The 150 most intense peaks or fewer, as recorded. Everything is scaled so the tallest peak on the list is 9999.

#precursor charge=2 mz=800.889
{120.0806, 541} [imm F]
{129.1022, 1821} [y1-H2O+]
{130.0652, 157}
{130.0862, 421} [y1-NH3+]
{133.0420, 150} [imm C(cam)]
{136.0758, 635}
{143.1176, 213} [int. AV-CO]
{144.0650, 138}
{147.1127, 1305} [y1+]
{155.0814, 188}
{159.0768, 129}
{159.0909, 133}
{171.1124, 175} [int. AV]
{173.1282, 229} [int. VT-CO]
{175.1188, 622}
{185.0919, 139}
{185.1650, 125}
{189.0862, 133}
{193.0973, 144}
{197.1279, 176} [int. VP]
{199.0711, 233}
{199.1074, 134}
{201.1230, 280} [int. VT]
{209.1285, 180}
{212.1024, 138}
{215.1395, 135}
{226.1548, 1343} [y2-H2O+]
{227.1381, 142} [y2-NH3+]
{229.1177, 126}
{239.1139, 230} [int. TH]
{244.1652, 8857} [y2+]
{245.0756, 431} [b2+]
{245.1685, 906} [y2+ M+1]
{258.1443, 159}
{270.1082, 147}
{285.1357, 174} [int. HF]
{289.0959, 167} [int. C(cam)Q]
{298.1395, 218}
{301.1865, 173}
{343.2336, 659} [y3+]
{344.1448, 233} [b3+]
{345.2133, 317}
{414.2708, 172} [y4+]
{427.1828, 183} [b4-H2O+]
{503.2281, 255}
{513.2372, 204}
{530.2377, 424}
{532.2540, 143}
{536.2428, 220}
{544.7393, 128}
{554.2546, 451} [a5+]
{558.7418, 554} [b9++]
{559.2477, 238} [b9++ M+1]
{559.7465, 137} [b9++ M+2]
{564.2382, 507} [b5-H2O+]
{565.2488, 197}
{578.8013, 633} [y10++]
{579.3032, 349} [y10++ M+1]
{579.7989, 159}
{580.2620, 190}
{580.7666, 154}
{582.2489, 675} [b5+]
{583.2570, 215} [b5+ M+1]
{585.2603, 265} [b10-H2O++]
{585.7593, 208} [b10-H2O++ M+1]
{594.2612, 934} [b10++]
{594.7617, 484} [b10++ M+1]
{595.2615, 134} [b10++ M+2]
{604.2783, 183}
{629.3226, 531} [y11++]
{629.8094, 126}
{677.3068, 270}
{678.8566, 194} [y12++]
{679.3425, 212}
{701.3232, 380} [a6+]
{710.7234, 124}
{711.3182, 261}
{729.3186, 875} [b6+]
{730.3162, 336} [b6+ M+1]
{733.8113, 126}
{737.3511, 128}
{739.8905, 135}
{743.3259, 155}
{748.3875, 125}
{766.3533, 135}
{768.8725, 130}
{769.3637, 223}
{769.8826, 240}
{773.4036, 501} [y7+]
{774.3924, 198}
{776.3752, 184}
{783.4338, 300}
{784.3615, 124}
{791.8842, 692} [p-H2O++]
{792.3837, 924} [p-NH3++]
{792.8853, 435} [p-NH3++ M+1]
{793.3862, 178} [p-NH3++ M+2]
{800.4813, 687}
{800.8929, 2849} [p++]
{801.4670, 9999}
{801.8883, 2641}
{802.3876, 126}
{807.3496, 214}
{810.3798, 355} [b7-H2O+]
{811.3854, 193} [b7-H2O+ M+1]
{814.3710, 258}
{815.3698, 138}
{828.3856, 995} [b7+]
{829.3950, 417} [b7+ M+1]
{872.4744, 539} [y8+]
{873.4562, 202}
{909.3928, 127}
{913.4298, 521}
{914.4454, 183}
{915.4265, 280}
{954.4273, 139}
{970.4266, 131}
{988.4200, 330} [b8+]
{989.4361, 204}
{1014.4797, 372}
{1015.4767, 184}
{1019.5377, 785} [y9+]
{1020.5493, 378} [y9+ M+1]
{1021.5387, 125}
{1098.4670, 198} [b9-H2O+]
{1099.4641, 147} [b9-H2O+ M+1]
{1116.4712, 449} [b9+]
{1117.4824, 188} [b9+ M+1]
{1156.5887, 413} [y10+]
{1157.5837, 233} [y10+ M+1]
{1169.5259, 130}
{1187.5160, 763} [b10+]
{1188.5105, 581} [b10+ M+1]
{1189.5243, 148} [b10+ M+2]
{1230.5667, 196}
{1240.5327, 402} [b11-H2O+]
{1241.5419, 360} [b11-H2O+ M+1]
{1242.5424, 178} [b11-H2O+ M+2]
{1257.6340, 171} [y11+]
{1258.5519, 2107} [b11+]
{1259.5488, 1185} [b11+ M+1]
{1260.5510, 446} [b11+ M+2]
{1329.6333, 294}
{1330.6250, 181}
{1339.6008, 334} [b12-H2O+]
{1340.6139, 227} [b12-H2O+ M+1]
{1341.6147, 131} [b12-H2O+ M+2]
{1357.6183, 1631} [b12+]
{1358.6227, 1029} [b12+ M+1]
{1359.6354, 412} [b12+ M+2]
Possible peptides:
#1 EDVTHFVC(cam)QAAVPK - very strong, 99%
Chemical formula: C70H109N19O22S; Theoretical neutral mass: 1599.7715 Da; Matched intensity: 64%; Bond coverage: 12 of 13; Order not shown by the fragments: E1-D2

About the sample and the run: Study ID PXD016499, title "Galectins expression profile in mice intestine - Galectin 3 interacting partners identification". Taxonomy: Mus musculus. The sample: strain: C57BL/6; material: jejunum enterocytes. Protein digestion was performed with trypsin. Fragmentation = HCD.